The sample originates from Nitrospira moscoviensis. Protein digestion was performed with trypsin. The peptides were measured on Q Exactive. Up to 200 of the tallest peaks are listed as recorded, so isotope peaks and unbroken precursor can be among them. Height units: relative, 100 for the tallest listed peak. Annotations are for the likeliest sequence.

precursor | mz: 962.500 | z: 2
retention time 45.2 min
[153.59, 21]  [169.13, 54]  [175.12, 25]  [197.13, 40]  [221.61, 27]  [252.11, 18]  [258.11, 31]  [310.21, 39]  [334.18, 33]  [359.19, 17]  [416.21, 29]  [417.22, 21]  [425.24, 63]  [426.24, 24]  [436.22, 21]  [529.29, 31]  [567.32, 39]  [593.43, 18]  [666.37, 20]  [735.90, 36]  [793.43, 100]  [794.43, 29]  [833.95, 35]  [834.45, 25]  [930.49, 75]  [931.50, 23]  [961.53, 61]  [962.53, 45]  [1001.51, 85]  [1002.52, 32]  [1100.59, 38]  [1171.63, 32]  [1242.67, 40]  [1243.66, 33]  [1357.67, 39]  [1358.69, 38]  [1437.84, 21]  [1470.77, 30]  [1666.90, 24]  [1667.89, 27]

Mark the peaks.
* 793.43 = y7
* 1001.51 = y9
* 930.49 = y8
* 425.24 = internal PVLD
* 169.13 = internal PV-CO
* 197.13 = internal PV
* 1242.67 = y12
* 310.21 = internal PVL
* 1357.67 = b13
* 567.32 = b5
* 1100.59 = y10
* 833.95 = y16^2
* 1171.63 = y11
* 1002.52 = y9+i
* 258.11 = b2
* 1470.77 = b14
* 794.43 = y7+i
* 1667.89 = y16+i
* 834.45 = y16^2+i
* 175.12 = y1
* 1666.90 = y16
* 931.50 = y8+i
* 436.22 = b4-H2O

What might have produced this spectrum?
EQPVLDAAVAHPELAAHR [secure, 99%]

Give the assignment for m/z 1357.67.
What appears at m/z 1357.67 is b13, namely the first 13 residues (EQPVLDAAVAHPE), charge 1+.

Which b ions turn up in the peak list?
b2, b5, b13 and b14.

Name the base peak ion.
The peak at m/z 793.43 belongs to y7, i.e. the last 7 residues (PELAAHR), charge 1+.